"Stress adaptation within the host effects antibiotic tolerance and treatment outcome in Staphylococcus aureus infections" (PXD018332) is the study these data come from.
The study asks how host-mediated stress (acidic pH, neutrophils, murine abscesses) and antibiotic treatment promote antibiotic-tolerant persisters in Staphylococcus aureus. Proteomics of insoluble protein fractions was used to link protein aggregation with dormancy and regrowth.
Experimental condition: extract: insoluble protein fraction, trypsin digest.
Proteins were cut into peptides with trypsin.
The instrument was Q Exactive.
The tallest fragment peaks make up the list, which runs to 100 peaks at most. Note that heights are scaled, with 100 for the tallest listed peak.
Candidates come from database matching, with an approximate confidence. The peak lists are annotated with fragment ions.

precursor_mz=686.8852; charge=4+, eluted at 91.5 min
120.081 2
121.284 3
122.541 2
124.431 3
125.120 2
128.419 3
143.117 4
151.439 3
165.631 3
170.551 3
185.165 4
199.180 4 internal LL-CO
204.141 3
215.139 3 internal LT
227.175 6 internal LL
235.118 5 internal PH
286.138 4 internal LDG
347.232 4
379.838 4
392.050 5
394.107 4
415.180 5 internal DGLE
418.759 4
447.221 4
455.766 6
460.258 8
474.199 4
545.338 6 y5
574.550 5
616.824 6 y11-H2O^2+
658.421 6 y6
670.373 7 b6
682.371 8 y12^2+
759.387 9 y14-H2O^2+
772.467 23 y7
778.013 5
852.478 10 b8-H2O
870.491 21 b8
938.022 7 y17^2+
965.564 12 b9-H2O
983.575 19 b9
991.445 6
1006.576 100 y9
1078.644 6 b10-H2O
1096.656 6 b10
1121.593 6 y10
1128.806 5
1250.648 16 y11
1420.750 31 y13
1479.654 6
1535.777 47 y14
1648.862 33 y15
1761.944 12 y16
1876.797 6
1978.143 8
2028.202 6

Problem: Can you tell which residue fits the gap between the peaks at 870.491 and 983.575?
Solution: The residue matching the gap of 113.084 is leucine or isoleucine (L/I), residue mass 113.084.

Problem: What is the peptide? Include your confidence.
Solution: EKEGLLTVLILDGLEDPHNLGSILR (very high, 99%)

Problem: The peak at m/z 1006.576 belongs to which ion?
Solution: The annotation at m/z 1006.576 is y9, which stands for the last 9 residues (PHNLGSILR), charge 1+.

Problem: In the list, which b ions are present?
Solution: b6, b8, b9 and b10.

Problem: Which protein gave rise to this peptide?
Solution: Putative TrmH family tRNA/rRNA methyltransferase (rlmB, A0AAW4Y7P0), residues 90 to 114.